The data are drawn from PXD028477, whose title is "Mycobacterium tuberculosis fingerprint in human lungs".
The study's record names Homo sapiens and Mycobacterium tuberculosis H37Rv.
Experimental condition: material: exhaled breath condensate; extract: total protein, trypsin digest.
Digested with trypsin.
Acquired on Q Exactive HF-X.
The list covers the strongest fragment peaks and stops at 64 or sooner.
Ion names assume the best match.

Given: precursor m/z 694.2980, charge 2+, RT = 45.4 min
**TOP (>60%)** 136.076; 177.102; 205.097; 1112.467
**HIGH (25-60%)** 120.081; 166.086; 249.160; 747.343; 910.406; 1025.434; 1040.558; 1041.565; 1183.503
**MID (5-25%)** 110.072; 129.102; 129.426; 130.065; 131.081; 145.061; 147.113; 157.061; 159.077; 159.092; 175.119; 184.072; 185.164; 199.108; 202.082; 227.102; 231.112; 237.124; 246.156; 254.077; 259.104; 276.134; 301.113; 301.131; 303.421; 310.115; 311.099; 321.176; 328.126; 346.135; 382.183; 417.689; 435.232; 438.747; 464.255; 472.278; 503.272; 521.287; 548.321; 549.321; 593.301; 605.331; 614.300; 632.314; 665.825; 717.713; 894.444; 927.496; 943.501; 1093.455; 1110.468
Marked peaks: y1 +R at 175.119, y2 +A at 246.156, y4 +WA at 503.272, y5 +E at 632.314, y6 +D at 747.343, y7 +Y at 910.406, y8 +D at 1025.434, y9 +S at 1112.467, y10 +A at 1183.503, b2 +GF at 205.097, b3 +A at 276.134, y5-H2O at 614.300, a2 at 177.102, internal AS-CO at 131.081, internal AS at 159.077, imm F at 120.081, imm Y at 136.076, imm W at 159.092
Likeliest peptide: GFASDYDEWAAR - 0.99
Molecular formula: C62H82N16O21
Explained intensity: 53%
Cleavages seen: 9 of 11
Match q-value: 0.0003